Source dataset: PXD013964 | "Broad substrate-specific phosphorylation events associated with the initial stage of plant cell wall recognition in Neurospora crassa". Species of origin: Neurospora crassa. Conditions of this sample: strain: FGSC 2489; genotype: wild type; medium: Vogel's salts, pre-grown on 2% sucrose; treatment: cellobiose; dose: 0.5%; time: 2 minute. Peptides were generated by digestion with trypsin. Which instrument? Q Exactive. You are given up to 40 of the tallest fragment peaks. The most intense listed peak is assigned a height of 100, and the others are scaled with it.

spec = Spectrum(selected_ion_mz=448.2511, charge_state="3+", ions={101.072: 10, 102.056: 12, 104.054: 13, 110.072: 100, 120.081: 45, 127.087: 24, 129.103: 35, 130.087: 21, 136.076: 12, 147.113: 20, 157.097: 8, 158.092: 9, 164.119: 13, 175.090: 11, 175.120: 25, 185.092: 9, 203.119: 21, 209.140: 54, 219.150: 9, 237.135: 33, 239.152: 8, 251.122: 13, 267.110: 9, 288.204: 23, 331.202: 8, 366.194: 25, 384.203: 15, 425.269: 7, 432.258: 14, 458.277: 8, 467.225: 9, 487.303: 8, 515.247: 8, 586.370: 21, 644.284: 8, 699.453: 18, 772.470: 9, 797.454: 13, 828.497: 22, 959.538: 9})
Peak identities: 147.113 y1 +K, 331.202 y3 +PS, 487.303 y4 +R, 586.370 y5 +V, 699.453 y6 +L, 828.497 y7 +E, 959.538 y8 +M, 237.135 b2 +HV, 384.203 b3 +F, 515.247 b4 +M, 644.284 b5 +E, 129.103 y1-H2O, 130.087 y1-NH3, 157.097 y3-H2O^2, 366.194 b3-H2O, 209.140 a2, 185.092 PS internal, 102.056 immonium E, 104.054 immonium M, 110.072 immonium H, 120.081 immonium F
Match: HVFMELVRPSK
P(correct): 90%
Modifications: none | Chemical formula: C61H99N17O15S | Bonds covered: 8 of 10 | Taxon: Neurospora crassa